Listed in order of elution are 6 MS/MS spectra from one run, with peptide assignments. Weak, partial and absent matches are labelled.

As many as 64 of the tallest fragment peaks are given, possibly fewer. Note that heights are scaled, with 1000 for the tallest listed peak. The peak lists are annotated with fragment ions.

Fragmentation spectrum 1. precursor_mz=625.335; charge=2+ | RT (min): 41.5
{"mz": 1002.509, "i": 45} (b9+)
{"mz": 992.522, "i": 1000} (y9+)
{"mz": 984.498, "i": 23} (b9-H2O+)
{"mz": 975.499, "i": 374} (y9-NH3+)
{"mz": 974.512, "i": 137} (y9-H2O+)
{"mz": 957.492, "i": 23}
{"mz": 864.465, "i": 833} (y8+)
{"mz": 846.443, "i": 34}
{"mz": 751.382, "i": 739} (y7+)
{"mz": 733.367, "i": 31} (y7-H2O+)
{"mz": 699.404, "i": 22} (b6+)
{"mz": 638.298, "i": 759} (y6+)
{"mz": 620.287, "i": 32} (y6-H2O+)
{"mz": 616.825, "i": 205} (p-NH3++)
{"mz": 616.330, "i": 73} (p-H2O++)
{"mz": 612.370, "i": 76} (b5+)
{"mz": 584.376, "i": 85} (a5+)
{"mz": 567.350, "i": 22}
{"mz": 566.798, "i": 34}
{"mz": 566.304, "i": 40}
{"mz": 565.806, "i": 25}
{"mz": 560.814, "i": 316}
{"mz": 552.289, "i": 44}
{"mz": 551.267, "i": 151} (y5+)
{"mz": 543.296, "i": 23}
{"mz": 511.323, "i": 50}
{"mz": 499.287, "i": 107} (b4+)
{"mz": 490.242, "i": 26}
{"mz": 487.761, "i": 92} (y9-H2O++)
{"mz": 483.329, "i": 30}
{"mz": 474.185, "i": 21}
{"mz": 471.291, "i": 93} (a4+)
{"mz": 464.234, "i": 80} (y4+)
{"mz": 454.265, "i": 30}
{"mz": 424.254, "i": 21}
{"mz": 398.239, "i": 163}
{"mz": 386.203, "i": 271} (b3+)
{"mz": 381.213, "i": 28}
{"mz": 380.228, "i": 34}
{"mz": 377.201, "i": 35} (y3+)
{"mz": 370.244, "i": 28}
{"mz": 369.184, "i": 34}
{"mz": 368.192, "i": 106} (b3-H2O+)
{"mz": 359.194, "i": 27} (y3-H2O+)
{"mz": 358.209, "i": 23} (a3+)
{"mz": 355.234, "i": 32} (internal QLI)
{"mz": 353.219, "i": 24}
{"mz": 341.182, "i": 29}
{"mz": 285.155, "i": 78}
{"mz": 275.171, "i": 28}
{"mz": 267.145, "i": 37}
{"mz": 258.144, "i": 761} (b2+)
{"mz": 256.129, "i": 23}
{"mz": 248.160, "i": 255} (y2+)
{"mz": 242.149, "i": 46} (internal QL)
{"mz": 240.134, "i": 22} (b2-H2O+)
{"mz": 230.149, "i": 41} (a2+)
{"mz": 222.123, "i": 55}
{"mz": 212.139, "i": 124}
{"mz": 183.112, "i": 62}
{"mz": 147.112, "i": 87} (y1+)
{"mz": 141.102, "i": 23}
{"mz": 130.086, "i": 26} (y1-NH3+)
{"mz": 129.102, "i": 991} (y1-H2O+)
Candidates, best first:
#1 AK(cm)QLISSSETK, probability 50%
#2 anything else, probability 50%

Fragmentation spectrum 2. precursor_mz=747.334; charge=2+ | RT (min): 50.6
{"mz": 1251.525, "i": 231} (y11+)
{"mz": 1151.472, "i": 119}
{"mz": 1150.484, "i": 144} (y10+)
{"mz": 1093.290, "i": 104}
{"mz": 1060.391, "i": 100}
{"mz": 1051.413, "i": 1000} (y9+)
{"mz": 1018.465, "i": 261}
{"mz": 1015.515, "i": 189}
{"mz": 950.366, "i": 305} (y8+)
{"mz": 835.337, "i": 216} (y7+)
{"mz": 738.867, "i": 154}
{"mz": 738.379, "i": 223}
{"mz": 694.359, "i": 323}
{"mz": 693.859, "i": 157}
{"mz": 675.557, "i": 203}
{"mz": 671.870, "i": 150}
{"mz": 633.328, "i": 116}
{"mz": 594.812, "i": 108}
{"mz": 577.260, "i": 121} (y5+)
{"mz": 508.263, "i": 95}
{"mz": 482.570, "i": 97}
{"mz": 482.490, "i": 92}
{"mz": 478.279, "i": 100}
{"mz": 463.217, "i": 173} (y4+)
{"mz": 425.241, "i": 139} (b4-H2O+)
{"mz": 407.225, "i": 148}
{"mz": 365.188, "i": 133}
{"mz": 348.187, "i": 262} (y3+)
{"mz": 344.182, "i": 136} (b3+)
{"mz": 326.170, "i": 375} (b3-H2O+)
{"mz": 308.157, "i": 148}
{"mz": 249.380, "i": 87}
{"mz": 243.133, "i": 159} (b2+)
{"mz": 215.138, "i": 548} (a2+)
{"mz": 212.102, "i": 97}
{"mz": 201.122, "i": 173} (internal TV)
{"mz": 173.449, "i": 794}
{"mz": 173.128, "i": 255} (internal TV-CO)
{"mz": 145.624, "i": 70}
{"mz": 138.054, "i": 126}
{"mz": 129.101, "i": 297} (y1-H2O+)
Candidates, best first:
#1 EITVTDEENN(deam)NSK, probability 90%

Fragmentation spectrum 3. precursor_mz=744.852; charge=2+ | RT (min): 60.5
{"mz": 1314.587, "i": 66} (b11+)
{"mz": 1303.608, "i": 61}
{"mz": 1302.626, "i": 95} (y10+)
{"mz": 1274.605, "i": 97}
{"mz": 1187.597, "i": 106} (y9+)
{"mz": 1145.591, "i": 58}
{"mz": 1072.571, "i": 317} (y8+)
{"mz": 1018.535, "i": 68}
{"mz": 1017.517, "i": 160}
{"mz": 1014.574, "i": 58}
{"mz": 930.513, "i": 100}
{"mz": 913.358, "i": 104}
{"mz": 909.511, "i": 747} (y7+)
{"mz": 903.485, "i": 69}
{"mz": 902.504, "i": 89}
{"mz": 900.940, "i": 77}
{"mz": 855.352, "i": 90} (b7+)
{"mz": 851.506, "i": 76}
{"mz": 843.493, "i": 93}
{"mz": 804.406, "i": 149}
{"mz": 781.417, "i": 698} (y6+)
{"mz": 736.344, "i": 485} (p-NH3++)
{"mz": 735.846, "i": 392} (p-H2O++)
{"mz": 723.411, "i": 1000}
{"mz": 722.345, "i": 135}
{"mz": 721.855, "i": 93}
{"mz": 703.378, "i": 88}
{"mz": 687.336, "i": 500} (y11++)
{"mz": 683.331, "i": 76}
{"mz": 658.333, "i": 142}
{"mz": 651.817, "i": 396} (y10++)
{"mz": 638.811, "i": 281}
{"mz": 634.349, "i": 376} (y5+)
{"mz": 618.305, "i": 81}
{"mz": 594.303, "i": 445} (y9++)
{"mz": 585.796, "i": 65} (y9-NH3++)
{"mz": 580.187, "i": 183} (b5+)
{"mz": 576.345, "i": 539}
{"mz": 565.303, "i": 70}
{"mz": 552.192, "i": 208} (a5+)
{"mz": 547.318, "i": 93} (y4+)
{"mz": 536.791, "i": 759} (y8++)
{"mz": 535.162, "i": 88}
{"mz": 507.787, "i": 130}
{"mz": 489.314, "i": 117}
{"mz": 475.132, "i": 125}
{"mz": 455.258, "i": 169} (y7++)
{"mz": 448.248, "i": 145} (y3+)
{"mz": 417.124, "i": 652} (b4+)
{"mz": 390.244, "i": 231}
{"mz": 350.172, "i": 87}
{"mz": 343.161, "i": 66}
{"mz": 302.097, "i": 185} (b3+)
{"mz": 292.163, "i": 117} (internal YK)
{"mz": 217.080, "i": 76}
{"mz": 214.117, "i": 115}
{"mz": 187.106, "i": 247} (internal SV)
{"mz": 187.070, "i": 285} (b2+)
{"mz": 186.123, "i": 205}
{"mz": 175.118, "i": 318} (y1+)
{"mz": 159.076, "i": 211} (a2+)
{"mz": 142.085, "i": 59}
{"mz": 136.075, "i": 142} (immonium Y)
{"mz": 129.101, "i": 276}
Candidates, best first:
#1 DADDYKFSVSK(cm)R, probability 40%
#2 DADDYK(cm)FSVSKR, probability 30%
#3 anything else, probability 30%
Same sequence; the site is what is uncertain.

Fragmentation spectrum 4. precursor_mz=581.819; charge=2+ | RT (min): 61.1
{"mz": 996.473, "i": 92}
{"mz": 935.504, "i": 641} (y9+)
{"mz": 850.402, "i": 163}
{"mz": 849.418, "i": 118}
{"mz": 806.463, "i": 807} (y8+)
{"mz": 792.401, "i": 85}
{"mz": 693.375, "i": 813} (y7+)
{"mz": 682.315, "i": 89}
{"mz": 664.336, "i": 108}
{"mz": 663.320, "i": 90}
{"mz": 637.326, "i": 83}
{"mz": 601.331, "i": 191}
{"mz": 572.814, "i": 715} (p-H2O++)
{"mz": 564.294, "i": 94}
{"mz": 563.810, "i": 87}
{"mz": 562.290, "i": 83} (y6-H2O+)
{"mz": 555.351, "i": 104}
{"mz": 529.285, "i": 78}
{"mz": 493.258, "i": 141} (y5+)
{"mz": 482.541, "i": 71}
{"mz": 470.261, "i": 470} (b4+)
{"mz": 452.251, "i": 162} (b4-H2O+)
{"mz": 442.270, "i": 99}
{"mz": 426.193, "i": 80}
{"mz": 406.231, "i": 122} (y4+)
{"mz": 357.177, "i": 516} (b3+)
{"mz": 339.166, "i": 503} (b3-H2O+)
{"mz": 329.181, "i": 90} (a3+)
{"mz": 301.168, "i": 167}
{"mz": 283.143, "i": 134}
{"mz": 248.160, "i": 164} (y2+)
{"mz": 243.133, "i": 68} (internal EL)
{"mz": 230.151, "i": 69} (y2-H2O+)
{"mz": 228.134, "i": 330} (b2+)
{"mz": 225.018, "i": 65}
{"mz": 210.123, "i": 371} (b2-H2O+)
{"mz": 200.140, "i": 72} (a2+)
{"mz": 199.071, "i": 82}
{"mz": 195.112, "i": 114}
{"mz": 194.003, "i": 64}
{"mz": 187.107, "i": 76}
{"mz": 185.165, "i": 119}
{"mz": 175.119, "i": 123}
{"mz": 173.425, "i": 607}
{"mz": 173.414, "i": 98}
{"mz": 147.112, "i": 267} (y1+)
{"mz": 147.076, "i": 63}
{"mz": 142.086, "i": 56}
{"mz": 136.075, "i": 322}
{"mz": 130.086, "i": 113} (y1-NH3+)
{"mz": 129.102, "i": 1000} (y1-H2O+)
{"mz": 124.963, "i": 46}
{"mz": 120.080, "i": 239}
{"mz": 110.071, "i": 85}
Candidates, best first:
#1 (fo)-AKELISSSATK, probability 90%

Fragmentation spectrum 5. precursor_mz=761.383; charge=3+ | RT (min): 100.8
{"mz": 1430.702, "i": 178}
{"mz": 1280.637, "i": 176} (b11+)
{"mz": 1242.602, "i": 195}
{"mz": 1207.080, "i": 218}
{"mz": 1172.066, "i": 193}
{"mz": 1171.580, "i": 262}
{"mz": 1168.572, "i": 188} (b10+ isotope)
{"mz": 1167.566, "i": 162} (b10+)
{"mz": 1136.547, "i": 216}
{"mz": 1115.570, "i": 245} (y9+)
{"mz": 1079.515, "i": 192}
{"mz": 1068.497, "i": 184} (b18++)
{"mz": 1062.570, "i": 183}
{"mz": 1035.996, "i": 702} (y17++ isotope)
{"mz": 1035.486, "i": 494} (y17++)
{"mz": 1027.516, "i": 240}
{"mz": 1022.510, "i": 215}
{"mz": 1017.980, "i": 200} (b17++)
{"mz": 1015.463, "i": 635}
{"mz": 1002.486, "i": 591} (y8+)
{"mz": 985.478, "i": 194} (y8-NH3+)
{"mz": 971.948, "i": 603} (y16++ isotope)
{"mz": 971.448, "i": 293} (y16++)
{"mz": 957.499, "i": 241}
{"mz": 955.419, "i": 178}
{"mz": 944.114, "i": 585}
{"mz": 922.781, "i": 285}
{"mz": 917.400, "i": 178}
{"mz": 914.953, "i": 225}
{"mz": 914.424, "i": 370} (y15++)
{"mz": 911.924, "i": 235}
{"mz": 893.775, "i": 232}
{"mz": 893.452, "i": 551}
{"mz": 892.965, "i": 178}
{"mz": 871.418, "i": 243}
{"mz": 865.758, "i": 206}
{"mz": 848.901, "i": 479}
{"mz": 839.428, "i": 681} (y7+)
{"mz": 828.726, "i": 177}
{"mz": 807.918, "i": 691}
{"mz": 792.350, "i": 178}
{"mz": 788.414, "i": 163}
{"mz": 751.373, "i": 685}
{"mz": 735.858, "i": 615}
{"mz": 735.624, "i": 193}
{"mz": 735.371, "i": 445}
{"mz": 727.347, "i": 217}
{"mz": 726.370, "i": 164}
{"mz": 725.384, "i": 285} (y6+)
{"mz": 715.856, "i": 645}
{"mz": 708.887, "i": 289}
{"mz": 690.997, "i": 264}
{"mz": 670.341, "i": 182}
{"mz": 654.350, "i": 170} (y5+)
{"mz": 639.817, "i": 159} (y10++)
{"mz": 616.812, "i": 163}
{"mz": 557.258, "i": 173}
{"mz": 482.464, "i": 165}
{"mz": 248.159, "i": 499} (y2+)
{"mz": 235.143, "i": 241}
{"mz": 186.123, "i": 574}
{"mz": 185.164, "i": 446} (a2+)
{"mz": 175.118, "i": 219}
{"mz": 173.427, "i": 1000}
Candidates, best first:
#1 VIKNN(deam)YAAEYIYNAYKDTK, probability 80%
#2 VIKN(deam)NYAAEYIYNAYKDTK, probability 10%
Same sequence; the site is what is uncertain.

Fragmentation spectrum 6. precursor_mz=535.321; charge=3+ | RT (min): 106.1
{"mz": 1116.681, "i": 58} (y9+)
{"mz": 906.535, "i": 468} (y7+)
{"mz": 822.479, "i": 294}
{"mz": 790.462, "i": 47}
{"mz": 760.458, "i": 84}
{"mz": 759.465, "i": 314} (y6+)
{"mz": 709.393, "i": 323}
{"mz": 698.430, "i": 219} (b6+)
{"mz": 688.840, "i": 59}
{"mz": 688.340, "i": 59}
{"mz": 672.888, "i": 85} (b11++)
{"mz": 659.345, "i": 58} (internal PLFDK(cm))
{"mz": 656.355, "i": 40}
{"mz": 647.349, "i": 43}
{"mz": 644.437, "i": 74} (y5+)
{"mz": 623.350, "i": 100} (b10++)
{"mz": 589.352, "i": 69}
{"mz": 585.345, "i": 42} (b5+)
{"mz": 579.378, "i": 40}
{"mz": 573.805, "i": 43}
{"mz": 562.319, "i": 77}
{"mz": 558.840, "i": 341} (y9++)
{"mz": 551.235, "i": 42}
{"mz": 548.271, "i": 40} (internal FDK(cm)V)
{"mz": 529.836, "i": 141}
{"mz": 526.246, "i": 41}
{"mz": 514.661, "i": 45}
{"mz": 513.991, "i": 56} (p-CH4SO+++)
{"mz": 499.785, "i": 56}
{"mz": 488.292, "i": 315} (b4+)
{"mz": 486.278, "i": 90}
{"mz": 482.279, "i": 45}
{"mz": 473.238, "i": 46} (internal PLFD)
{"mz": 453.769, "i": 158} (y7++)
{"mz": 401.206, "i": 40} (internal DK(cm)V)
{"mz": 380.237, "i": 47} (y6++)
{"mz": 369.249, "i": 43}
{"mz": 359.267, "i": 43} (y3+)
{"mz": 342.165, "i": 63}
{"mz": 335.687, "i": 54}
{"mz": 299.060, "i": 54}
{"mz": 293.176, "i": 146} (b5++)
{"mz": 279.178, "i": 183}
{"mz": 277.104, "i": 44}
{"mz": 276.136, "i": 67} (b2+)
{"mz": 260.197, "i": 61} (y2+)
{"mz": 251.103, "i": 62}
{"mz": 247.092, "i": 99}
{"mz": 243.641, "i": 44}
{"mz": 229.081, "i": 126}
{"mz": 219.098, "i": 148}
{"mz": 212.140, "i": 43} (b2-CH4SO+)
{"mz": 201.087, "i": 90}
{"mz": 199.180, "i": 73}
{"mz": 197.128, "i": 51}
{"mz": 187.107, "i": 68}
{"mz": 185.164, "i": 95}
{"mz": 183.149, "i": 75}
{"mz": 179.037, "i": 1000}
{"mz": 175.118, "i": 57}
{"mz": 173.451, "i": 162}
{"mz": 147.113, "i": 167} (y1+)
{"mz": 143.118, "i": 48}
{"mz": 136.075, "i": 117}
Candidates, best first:
#1 M(ox)KLVPLFDK(cm)VVLK, probability 75%
#2 anything else, probability 25%

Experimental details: Sample conditions: material: cell lysate; treatment: vehicle (DMSO); time: 4 h. Digestion enzyme: trypsin. Measured on Orbitrap Fusion.